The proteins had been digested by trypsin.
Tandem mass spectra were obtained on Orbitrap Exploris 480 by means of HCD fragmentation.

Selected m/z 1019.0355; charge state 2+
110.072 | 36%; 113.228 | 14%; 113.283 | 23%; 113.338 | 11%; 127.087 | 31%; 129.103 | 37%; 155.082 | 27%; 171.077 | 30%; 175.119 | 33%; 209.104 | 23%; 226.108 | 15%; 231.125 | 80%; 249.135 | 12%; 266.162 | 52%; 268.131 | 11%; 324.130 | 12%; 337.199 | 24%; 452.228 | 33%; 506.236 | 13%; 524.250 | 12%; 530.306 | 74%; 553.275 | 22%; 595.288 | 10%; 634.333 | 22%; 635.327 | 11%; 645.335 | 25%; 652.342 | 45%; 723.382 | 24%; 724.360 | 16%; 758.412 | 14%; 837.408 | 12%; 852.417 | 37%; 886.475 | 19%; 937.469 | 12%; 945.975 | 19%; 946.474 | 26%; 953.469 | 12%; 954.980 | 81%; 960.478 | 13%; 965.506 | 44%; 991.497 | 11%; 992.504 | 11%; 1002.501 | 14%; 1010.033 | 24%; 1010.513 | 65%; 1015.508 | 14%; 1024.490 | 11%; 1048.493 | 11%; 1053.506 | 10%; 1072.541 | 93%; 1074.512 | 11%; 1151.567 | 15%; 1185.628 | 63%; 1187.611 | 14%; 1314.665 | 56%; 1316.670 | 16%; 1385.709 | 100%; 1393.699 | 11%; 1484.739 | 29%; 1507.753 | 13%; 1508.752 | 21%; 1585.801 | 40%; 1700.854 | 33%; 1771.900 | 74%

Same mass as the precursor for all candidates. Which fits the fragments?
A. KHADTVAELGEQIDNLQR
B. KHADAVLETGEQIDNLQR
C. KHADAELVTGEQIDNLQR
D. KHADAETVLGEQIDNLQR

A
Matches among the b and y ions: 23 for A, 17 for B, 17 for C and 19 for D.

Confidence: very likely, 90%
Identified fragments: imm. H (110.072), y1 (175.119), internal HA (209.104), b2-NH3 (249.135), b2 (266.162), internal HAD (324.130), b3 (337.199), b4 (452.228), y4 (530.306), b5 (553.275), b6-H2O (634.333), y5 (645.335), b6 (652.342), b7 (723.382), y6 (758.412), b8 (852.417), y7 (886.475), y17-H2O++ (945.975), y17-NH3++ (946.474), y17++ (954.980), b9 (965.506), precursor-NH3++ (1010.513), y8 (1015.508), y9 (1072.541), b11 (1151.567), y10 (1185.628), y11 (1314.665), y12 (1385.709), b14 (1507.753), b14 isotope (1508.752), y15 (1700.854), y16 (1771.900)